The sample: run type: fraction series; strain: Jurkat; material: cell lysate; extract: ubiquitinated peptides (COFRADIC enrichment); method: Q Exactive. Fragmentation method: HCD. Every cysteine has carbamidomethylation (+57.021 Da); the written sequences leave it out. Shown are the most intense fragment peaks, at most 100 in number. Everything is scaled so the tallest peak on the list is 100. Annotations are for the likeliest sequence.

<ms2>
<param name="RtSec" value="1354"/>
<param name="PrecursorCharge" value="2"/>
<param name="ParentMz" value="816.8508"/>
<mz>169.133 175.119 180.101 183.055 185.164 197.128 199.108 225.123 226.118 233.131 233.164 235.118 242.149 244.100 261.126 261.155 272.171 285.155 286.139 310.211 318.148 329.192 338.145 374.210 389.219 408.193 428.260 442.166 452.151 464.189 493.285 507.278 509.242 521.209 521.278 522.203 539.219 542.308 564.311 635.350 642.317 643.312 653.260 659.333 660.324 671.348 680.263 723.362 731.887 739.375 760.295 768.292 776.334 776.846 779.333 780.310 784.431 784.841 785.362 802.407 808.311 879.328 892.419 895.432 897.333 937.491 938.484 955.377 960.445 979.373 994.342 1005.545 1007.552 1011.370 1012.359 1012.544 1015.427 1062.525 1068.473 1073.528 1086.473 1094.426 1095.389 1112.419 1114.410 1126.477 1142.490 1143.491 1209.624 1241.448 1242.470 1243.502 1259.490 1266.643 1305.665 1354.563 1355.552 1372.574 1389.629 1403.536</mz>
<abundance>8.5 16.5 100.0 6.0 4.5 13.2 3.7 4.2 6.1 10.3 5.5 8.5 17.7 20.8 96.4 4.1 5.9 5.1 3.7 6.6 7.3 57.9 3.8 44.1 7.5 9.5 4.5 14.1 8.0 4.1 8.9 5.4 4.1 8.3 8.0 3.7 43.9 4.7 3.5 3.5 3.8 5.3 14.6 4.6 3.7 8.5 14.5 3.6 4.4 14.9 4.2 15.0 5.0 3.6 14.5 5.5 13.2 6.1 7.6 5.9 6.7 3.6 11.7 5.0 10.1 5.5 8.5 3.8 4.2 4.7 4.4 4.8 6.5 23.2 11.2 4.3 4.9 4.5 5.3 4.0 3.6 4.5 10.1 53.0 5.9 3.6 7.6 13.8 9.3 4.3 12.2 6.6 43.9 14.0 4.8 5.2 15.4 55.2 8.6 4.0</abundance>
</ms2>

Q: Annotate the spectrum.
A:
y4	442.166
y5	539.219
y6	653.260
y7	768.292
y8	897.333
y9	1011.370
y10	1112.419
y11	1259.490
y12	1372.574
b2	261.126
b3	374.210
b4	521.278
y5-H2O	521.209
y8-H2O	879.328
y9-NH3	994.342
y10-NH3	1095.389
y11-NH3	1242.470
y12-H2O	1354.563
y12-NH3	1355.552
b2-CH4SO	197.128
b3-CH4SO	310.211
a2	233.131
a4	493.285
internal PH	235.118
internal M[+15.9949]LF	408.193
internal DNPH	464.189
internal M[+15.9949]LFT	509.242

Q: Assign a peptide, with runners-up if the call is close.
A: IM[+15.9949]LFTNEDNPHGND
Match confidence: secure, 99%

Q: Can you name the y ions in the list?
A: y4, y5, y6, y7, y8, y9, y10, y11 and y12.

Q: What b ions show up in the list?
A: b2, b3 and b4.